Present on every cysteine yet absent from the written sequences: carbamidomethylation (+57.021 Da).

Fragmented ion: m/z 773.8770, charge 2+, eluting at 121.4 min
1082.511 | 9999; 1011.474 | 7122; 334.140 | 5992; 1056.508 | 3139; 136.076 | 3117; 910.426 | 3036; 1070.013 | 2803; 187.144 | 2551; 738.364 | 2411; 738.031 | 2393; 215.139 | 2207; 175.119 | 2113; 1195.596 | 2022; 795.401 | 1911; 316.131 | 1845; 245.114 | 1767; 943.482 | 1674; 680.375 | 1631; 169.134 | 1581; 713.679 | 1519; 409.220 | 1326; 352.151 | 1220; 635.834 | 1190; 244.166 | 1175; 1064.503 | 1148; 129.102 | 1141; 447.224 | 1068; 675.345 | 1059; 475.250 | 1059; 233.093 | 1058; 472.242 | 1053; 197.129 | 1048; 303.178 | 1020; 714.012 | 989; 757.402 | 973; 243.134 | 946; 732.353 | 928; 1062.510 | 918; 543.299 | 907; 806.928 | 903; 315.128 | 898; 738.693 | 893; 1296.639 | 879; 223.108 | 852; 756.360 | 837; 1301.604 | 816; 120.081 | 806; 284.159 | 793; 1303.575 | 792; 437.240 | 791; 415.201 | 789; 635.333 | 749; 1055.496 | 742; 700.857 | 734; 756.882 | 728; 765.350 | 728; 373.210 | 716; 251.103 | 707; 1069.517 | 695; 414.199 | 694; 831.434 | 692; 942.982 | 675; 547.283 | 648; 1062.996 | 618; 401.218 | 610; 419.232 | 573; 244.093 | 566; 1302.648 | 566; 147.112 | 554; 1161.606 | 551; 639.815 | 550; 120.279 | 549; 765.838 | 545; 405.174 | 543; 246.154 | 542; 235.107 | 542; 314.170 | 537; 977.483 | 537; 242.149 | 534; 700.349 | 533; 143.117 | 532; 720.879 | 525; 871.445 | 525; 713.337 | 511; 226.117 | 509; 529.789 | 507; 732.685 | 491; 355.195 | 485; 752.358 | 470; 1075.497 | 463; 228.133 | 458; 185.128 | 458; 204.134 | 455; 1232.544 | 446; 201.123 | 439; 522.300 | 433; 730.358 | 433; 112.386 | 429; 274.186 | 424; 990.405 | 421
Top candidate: YSTIATDDSAIYAR
Probability: 0.99
Other candidates: none found
Molecular formula: C67H103N17O25; Monoisotopic mass: 1545.7311 Da; Precursor mass error: +5.4 ppm; Share of listed intensity explained: 46%; Precursor neutral mass: 1545.739 Da; Peptide ends: one end was not made by the enzyme; Order taken from the database: Y1-S2, S9-A10
Annotation: 175.119 = y1, 246.154 = y2, 409.220 = y3, 522.300 = y4, 680.375 = y6, 795.401 = y7, 910.426 = y8, 1011.474 = y9, 1082.511 = y10, 1195.596 = y11, 1296.639 = y12, 251.103 = b2, 352.151 = b3, 1064.503 = y10-H2O, 639.815 = y12-H2O++, 233.093 = b2-H2O, 334.140 = b3-H2O, 447.224 = b4-H2O, 223.108 = a2, 185.128 = int(IA), 187.144 = int(TI-CO), 197.129 = int(TI-H2O), 215.139 = int(TI), 235.107 = int(YA), 373.210 = int(STIA), 419.232 = int(AIYA), 136.076 = Imm-Y

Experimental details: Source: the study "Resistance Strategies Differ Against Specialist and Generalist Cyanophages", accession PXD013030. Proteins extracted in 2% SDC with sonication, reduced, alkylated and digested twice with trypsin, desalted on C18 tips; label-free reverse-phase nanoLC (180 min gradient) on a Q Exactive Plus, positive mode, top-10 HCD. Sample conditions: organism: Synechococcus; treatment: cyanophage infection. Protease: trypsin. Acquired with HCD fragmentation.